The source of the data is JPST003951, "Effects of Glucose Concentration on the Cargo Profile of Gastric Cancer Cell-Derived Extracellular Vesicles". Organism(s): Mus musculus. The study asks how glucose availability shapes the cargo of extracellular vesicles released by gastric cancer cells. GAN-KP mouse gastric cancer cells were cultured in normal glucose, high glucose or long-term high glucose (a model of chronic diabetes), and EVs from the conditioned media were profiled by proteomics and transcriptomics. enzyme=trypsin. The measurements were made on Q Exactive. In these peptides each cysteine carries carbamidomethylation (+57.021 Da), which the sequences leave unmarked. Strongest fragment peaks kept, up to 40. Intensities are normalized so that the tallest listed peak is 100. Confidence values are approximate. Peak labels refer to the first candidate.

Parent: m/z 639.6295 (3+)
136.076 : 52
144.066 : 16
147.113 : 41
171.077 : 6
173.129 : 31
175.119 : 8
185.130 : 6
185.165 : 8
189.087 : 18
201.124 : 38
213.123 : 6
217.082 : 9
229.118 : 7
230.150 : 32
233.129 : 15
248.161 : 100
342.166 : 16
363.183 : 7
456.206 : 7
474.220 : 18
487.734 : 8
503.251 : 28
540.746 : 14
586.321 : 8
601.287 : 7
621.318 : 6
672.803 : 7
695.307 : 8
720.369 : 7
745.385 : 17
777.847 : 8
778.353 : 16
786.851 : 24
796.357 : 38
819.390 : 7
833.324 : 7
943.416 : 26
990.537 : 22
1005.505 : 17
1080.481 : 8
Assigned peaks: 136.08 = immonium Y, 147.11 = y1, 189.09 = a2, 201.12 = internal EV-CO, 217.08 = b2, 229.12 = internal EV, 230.15 = y2-H2O, 248.16 = y2, 363.18 = y3, 456.21 = b4-H2O, 474.22 = b4, 487.73 = b8++, 540.75 = y9++, 601.29 = y15+++, 672.80 = y11++, 695.31 = y6, 777.85 = b13++, 778.35 = y7-H2O, 786.85 = y13++, 796.36 = y7, 819.39 = b7-H2O, 943.42 = y8, 1080.48 = y9
Possible sequences:
1. DTKEVYTHFTCATDTK (99%)
Modified residues: only the fixed ones | Monoisotopic mass: 1915.8622 Da | Mass error: +2.3 ppm | Cleavages seen: 12 of 15 | Source protein: Guanine nucleotide-binding protein G(i) subunit alpha-3 (Gnai3, Q9DC51) | Location: 315-330 | Residues the ladder does not order: Y6-T7, C11-T13